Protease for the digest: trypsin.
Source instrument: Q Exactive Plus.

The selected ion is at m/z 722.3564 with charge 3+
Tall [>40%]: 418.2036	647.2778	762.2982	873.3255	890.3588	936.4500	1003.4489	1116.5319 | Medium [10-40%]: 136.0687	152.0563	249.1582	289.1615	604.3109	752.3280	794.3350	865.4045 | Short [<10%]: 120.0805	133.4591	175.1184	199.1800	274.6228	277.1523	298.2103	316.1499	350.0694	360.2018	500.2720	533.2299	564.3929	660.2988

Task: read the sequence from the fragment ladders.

The uncharged mass of the precursor at m/z 722.3564 (3+) is 2164.047 Da.

y series, C-terminal end first, starting from the mass of water plus a proton (19.018):
y1 175.1184: +156.1006 = R
y2 289.1615: +114.0431 = N
y3 418.2036: +129.0421 = E
y4 533.2299: +115.0263 = D
y5 647.2778: +114.0479 = N
y6 762.2982: +115.0204 = D
y7 890.3588: +128.0606 = Q
y8 1003.4489: +113.0901 = L/I
y9 1116.5319: +113.0830 = L/I
Last y -> MH+ (whole peptide): 1048.52 = a gap, left open

b series, N-terminal residue first, counted from a proton (1.007):
b2 277.1523: +276.1450 = maybe L/I + Y; order not shown
b? 752.3280: +475.1757 = a gap, left open
b? 865.4045: +113.0765 = L/I
b? 936.4500: +71.0455 = A

Across the two ladders, b 936.4500 to the complement of y 1116.5319: 113.08 = L/I

That gives [276.1450 Da][475.1757 Da]LALLLQDNDENR; these steps do not settle the rest. Leu and Ile weigh the same, so both are written L.

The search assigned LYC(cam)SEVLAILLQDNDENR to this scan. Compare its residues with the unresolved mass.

276.1450 = LY (calculated 276.147)
475.1757 = C(cam)SEV (calculated 475.174)
Peptide mass: 2164.047 Da (calculated).

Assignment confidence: 99%
Marked peaks: 175.1184 = y1+ | 289.1615 = y2+ | 418.2036 = y3+ | 533.2299 = y4+ | 647.2778 = y5+ | 762.2982 = y6+ | 890.3588 = y7+ | 1003.4489 = y8+ | 1116.5319 = y9+ | 277.1523 = b2+ | 752.3280 = b6+ | 865.4045 = b7+ | 936.4500 = b8+ | 873.3255 = y7-NH3+ | 249.1582 = a2+ | 298.2103 = int. LAI | 316.1499 = int. SEV